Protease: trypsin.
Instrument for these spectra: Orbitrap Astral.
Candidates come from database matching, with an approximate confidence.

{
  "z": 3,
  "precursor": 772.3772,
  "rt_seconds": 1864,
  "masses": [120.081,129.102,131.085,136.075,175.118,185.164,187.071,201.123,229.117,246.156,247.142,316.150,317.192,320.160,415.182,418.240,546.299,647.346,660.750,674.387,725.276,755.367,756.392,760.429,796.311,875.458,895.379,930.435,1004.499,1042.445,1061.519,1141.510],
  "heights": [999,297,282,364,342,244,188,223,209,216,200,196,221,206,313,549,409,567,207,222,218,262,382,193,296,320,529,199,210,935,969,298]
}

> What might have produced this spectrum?
DIEDHDAVFVLGEDLTQTAAR 99%

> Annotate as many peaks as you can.
y1 +R (175.118); y2 +A (246.156); y3 +A (317.192); y4 +T (418.240); y5 +Q (546.299); y6 +T (647.346); y7 +L (760.429); y8 +D (875.458); y9 +E (1004.499); y10 +G (1061.519); b2 +DI (229.117); b6 (725.276); b7 +A (796.311); b8 +V (895.379); b9 +F (1042.445); b10 +V (1141.510); a2 (201.123); DA internal (187.071); VF internal (247.142); LGED internal (415.182); imm. F (120.081)